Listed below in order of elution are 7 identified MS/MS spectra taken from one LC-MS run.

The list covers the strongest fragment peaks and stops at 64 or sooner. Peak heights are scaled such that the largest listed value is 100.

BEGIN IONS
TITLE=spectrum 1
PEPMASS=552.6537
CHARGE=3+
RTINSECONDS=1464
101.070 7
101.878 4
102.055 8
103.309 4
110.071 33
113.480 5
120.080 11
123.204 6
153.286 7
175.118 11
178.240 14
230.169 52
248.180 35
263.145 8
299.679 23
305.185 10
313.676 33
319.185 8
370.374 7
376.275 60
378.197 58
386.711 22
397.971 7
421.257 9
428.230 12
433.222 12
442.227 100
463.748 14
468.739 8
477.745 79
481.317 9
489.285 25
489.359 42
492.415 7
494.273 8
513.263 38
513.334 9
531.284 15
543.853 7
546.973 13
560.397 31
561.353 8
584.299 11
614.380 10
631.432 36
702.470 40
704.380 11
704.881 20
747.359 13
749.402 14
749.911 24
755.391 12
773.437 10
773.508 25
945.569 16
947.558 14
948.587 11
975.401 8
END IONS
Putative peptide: (tmt)-TASHEQAAAALK(tmt)
Match confidence: 99%
Precursor mass error: -0.9 ppm | Source protein: Disks large homolog 1 (DLG1, A0ABI7X870) | Taxon: Felis catus | Measured neutral mass: 1654.939 Da
Fragment matches: Q immonium 101.07 | E immonium 102.06 | H immonium 110.07 | cleaved tag 230.17 | b4 2+ 313.68 | y1 376.28 | b5 2+ 378.20 | b6-H2O 2+ 433.22 | b6 2+ 442.23 | b7-H2O 2+ 468.74 | b7 2+ 477.75 | b3 489.29 | y2 489.36 | b8 2+ 513.26 | precursor-NH3 3+ 546.97 | y3 560.40 | b10 2+ 584.30 | y4 631.43 | y5 702.47 | b5 755.39 | y6 773.51

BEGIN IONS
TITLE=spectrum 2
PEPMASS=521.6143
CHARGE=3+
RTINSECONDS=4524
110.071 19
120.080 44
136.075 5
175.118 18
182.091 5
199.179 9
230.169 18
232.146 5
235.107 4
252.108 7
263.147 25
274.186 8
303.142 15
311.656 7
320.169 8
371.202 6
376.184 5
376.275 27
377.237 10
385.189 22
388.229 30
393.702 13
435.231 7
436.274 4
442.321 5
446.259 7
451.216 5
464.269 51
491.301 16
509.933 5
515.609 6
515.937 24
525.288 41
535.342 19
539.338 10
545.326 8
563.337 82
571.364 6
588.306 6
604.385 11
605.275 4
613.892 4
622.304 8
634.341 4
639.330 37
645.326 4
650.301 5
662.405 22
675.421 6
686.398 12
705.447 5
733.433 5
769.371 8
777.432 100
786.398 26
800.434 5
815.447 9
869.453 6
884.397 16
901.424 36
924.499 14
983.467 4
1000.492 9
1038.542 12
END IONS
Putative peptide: (tmt)-FSVVDFNHNVR
Match confidence: 99%
Precursor mass error: +0.4 ppm | Source protein: Inter-alpha-trypsin inhibitor heavy chain 2 (ITIH2, A0ABI7Y5K4) | Taxon: Felis catus | Measured neutral mass: 1561.821 Da
Fragment matches: H immonium 110.07 | F immonium 120.08 | y1 175.12 | cleaved tag 230.17 | internal NH 252.11 | y4 2+ 263.15 | y2 274.19 | y5-NH3 2+ 311.66 | y5 2+ 320.17 | y3-NH3 371.20 | b1 377.24 | y6-NH3 2+ 385.19 | y3 388.23 | y6 2+ 393.70 | a2 436.27 | b2-H2O 446.26 | y7 2+ 451.22 | b2 464.27 | precursor-H2O 3+ 515.61 | precursor-NH3 3+ 515.94 | y4 525.29 | a3 535.34 | b3-H2O 545.33 | b3 563.34 | b8 2+ 588.31 | y5-NH3 622.30 | y5 639.33 | b9 2+ 645.33 | b4 662.41 | y6-NH3 769.37 | b5 777.43 | y6 786.40 | y7-NH3 884.40 | y7 901.42 | b6 924.50 | y8-NH3 983.47 | y8 1000.49 | b7 1038.54
Probably mixed in: (tmt)-VLEDNSALDK(tmt), 3+, precursor 521.30. Ions: y1 376.28 | b2 442.32 | y2 491.30 | b3 571.36 | y3 604.39 | y4 675.42 | b5 800.43

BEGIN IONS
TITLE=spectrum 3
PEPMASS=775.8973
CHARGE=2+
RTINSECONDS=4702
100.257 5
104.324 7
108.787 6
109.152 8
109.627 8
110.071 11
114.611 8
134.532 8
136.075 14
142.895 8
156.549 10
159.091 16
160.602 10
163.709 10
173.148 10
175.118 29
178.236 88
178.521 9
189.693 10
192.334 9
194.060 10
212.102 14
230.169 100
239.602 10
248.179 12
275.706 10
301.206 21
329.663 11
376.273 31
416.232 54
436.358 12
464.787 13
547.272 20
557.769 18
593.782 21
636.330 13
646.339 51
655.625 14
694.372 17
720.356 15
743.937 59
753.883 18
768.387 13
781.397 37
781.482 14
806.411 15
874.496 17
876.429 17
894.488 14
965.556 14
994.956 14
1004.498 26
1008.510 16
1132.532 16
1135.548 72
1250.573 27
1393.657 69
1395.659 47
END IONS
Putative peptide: (tmt)-ADMVETQQLMR
Match confidence: 99%
Precursor mass error: +0.3 ppm | Source protein: EH domain containing 2 (EHD2, A0ABI8ACV1) | Taxon: Felis catus | Measured neutral mass: 1549.780 Da
Fragment matches: y1 175.12 | cleaved tag 230.17 | b1 301.21 | b2 416.23 | b3 547.27 | b4 646.34 | b6 876.43 | y9 1135.55 | y10 1250.57

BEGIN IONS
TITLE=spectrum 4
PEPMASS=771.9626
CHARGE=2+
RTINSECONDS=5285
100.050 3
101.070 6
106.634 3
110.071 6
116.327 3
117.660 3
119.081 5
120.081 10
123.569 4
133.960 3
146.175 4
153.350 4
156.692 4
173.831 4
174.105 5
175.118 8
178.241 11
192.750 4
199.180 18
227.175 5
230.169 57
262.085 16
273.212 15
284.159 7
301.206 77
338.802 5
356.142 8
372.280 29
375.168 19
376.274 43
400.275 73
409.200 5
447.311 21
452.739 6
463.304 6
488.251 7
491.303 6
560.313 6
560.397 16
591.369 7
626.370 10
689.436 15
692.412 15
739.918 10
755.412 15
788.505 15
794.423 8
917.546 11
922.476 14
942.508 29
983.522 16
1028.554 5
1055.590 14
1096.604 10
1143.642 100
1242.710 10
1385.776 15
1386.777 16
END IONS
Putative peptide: (tmt)-AVPEEVELAK(tmt)
Match confidence: 99%
Precursor mass error: +2.3 ppm | Source protein: Dihydropyrimidine dehydrogenase [NADP(+)] (DPYD, A0ABI7YEE6) | Taxon: Felis catus | Measured neutral mass: 1541.911 Da
Fragment matches: cleaved tag 230.17 | a1 273.21 | b1 301.21 | internal PEE 356.14 | a2 372.28 | y1 376.27 | b2 400.28 | y2 447.31 | y3 560.40 | b4 626.37 | y4 689.44 | b5 755.41 | y5 788.51 | y6 917.55 | b7 983.52 | b8 1096.60 | y8 1143.64 | y9 1242.71

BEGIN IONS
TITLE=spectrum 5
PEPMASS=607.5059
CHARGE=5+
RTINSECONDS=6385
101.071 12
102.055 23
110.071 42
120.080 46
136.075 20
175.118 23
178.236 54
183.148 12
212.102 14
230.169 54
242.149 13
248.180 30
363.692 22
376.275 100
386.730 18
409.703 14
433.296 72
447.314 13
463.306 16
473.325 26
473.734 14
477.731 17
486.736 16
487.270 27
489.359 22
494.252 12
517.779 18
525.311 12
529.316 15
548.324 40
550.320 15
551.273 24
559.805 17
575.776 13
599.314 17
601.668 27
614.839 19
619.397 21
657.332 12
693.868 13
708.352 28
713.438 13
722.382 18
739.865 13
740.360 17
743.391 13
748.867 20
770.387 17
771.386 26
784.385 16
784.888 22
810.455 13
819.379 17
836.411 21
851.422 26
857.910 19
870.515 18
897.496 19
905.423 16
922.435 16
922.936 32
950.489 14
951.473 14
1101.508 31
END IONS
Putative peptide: (tmt)-NASNPLAHYDTTAEEILQQC(cam)DGK(tmt)
Match confidence: 90%
Precursor mass error: +0.5 ppm | Source protein: Cystathionine beta-synthase (CBS, A0ABI7ZK01) | Taxon: Felis catus | Measured neutral mass: 3032.493 Da
Fragment matches: Q immonium 101.07 | E immonium 102.06 | H immonium 110.07 | Y immonium 136.08 | cleaved tag 230.17 | y1 376.28 | y5-H2O 2+ 409.70 | y2 433.30 | y6-H2O 2+ 473.73 | b8 2+ 517.78 | y3 548.32 | b9 2+ 599.31 | y4 708.35 | b12-H2O 2+ 748.87 | b13-H2O 2+ 784.39 | b13-H2O 2+ iso1 784.89 | y5-NH3 819.38 | y5 836.41 | b14 2+ 857.91 | b7 897.50 | b15 2+ 922.44 | b15 2+ iso1 922.94

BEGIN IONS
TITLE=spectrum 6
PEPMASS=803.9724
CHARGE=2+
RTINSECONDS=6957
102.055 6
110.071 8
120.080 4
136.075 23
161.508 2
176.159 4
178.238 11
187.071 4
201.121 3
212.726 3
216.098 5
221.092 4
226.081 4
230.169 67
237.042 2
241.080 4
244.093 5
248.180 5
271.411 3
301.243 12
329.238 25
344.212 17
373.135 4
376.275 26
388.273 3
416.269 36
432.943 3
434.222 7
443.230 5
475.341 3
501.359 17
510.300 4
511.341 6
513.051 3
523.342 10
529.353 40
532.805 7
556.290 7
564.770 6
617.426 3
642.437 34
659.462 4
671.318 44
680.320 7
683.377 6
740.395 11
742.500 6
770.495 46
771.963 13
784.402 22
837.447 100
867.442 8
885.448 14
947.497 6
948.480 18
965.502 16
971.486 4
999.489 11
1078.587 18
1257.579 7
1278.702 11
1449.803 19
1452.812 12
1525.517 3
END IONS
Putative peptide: (tmt)-VSIIQPGC(cam)FK(tmt)
Match confidence: 99%
Precursor mass error: -1.0 ppm | Measured neutral mass: 1605.930 Da
Fragment matches: F immonium 120.08 | internal SI 201.12 | cleaved tag 230.17 | a1 301.24 | b1 329.24 | y1 376.28 | a2 388.27 | b2 416.27 | a3 501.36 | b3-H2O 511.34 | y2 523.34 | b3 529.35 | b4 642.44 | y3 683.38 | y4 740.40 | a5 742.50 | b5 770.50 | y5 837.45 | y6-NH3 948.48 | y6 965.50 | y7 1078.59 | y9 1278.70

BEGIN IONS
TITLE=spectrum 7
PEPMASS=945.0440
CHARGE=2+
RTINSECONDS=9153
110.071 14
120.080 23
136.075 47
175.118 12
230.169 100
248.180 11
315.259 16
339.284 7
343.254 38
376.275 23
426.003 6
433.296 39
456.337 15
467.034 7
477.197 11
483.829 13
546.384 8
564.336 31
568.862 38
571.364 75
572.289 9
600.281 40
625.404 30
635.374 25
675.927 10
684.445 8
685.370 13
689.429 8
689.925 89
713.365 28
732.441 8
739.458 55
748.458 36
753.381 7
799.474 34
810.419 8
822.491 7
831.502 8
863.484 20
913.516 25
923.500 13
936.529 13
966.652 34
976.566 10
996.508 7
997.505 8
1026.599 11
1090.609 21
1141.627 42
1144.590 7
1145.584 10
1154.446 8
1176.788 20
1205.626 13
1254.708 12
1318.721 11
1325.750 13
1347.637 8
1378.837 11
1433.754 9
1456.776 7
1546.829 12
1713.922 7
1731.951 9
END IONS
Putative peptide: (tmt)-ILDIDNIDLAMGK(tmt)
Match confidence: 99%
Precursor mass error: -0.6 ppm | Source protein: Mitochondrial import inner membrane translocase subunit TIM44 (TIMM44, A0ABI8AM27) | Taxon: Felis catus | Measured neutral mass: 1888.073 Da
Fragment matches: cleaved tag 230.17 | a1 315.26 | b1 343.25 | y1 376.28 | y2 433.30 | b2 456.34 | y3 564.34 | b3 571.36 | y4 635.37 | b4 684.45 | y5 748.46 | b5 799.47 | y6 863.48 | b6 913.52 | precursor-NH3 2+ 936.53 | y7 976.57 | b7 1026.60 | y8 1090.61 | b8 1141.63 | y9 1205.63 | b9 1254.71 | y10 1318.72 | b10 1325.75 | y11 1433.75 | b11 1456.78 | y12 1546.83

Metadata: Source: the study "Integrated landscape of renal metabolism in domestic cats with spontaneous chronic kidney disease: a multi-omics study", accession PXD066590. Derived from Felis catus. The protease here was trypsin. The instrument used was Orbitrap Fusion Lumos.